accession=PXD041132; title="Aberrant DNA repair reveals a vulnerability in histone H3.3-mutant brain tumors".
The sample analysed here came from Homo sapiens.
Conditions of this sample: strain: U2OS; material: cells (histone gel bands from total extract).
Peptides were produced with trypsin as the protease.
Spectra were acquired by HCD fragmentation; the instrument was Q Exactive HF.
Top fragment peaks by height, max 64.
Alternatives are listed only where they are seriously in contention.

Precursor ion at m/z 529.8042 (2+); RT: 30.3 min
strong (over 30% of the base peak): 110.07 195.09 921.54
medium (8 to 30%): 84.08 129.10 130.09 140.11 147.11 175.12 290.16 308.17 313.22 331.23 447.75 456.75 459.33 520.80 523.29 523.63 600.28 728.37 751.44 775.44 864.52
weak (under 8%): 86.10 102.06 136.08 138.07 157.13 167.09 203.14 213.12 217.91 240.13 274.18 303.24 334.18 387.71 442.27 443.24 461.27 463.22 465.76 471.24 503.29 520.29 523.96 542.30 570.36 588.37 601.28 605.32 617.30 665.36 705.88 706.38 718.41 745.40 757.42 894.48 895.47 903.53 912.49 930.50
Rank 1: HGLYEKK(+56.03)K (high)
Modifications: propionylation on K7 | Precursor mass error: +1.7 ppm | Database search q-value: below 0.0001 | Source protein: Small ribosomal subunit protein eS24 (RPS24, P62847) | Location: 94-101 | Protein's organism: Homo sapiens | Measured neutral mass: 1057.594 Da | Stretches of unproven order: none
Ions assigned: Imm-K-17 = 84.08 | Imm-L/I = 86.10 | Imm-E = 102.06 | Imm-H = 110.07 | y1-18 = 129.10 | y1-17 = 130.09 | Imm-Y = 136.08 | y1 = 147.11 | a2 = 167.09 | b2 = 195.09 | b3-18 = 290.16 | b3 = 308.17 | y2-18 = 313.22 | y2 = 331.23 | int(GLY) = 334.18 | a4 = 443.24 | b7-18^2+ = 447.75 | b7^2+ = 456.75 | y3 = 459.33 | y7^2+ = 461.27 | int(GLYE) = 463.22 | b4 = 471.24 | precursor-18^2+ = 520.80 | y4-18 = 570.36 | b5 = 600.28 | b6 = 728.37 | y5 = 751.44 | y6 = 864.52 | b7-18 = 894.48 | b7-17 = 895.47 | y7-18 = 903.53 | b7 = 912.49 | y7 = 921.54